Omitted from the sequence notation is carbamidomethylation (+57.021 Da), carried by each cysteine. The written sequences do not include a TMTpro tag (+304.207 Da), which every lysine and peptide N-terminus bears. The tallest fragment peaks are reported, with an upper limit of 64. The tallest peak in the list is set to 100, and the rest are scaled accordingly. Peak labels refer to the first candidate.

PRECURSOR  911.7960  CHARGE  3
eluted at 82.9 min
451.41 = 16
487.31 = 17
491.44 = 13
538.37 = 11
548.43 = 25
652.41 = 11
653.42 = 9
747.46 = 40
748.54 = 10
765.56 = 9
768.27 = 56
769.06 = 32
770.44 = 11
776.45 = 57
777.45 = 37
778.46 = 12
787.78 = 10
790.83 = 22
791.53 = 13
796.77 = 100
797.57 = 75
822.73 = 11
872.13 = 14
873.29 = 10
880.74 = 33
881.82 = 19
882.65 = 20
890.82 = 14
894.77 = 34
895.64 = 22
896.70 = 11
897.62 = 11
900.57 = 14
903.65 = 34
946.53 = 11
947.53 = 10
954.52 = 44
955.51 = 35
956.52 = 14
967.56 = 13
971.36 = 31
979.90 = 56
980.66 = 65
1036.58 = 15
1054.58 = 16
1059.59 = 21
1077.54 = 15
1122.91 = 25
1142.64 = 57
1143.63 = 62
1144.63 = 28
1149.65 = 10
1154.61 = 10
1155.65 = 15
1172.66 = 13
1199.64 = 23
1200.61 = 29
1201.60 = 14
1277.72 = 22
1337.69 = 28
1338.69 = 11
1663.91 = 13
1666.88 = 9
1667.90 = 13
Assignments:
451.41: y1
491.44: b2
538.37: y2
768.27: y12^2
776.45: b5
790.83: b14^2
796.77: y13^2
890.82: b16^2
894.77: y15^2
897.62: y5
946.53: b7
954.52: y6
967.56: b18-18^2
979.90: y17^2
1142.64: b9
1154.61: y8
1199.64: b10
1666.88: b15
Top candidate: GEP[Oxidation]GDP[Oxidation]GPVGPP[Oxidation]GLSIGDEDSK
How sure: 0.70
Neutral mass: 2732.366 Da

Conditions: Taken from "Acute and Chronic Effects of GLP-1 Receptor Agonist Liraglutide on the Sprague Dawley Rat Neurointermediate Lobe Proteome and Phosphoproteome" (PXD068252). The sample comes from Rattus norvegicus. Trypsin digestion, TMTpro 16-plex labelling, high pH reversed-phase fractionation (20 fractions), optional TiO2/FeNTA phosphopeptide enrichment, nano-LC-MS/MS on Orbitrap Fusion Lumos. Sample details: material: neurointermediate lobe of pituitary; strain: Sprague Dawley; fraction: 12. Digestion enzyme: trypsin. Spectra from Orbitrap Fusion Lumos, fragmentation method CID. Fragments were measured at unit resolution, so match them within 0.5 m/z.